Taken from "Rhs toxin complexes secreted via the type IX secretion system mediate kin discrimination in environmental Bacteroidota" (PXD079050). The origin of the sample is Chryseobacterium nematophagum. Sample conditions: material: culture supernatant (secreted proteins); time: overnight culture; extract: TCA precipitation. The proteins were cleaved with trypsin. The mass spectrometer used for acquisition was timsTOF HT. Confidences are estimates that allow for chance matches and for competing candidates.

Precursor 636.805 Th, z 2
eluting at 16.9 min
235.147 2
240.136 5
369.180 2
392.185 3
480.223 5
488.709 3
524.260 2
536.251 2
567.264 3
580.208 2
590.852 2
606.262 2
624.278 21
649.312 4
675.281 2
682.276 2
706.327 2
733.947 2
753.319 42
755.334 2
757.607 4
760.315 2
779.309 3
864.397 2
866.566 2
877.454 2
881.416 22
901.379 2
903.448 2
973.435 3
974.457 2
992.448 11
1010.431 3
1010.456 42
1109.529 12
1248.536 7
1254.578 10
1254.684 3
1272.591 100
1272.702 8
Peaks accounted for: 480.223 = y4+, 567.264 = y5+, 624.278 = y6+, 753.319 = y7+, 881.416 = y8+, 1010.456 = y9+, 1109.529 = y10+, 392.185 = b3+, 649.312 = b5+, 606.262 = y6-H2O+, 864.397 = y8-NH3+, 992.448 = y9-H2O+, 235.147 = a2+, 1272.591 = precursor+
Leading candidate: YVEKEGSSSMR
Confidence: 99%
Modified residues: none | Share of listed intensity explained: 77% | Backbone bonds with an ion: 7 of 10